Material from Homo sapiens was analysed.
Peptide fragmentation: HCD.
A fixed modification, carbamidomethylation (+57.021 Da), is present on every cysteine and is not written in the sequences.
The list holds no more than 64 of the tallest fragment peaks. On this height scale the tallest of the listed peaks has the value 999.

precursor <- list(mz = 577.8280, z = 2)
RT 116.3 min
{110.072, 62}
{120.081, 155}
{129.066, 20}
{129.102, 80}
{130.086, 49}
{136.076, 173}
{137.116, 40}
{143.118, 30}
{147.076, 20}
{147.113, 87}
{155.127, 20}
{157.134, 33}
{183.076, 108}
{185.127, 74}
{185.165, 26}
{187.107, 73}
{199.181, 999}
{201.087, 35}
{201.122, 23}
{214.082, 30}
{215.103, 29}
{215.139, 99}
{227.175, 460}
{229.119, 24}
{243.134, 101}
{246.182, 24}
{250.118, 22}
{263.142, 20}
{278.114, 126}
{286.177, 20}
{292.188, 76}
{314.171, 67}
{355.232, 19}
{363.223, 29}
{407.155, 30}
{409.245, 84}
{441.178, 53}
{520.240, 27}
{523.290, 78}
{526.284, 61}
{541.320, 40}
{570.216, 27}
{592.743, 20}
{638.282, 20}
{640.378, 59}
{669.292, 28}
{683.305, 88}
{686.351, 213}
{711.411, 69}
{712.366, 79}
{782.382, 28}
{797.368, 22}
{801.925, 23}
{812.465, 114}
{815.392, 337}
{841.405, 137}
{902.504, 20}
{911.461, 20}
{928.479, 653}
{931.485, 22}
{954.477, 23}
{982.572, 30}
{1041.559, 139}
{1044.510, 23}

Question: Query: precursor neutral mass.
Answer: 1153.641 Da [(m/z − 1.00728) × 2].

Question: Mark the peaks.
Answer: 147.113: y1, 246.182: y2, 409.245: y3, 523.290: y4, 686.351: y5, 815.392: y6, 928.479: y7, 1041.559: y8, 227.175: b2, 129.102: y1-18, 130.086: y1-17, 199.181: a2, 215.139: int(LE-28), 243.134: int(LE), 250.118: int(YN-28), 278.114: int(YN), 407.155: int(EYN), 441.178: int(YNY), 520.240: int(LEYN), 570.216: int(EYNY), 136.076: Imm-Y

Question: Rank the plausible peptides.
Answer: ILLEYNYVK
Reliability: 99%

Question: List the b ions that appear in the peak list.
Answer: b2.

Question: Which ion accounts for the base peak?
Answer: Peak at m/z 199.181, assigned a2: the first 2 residues (IL), charge 1+, minus CO.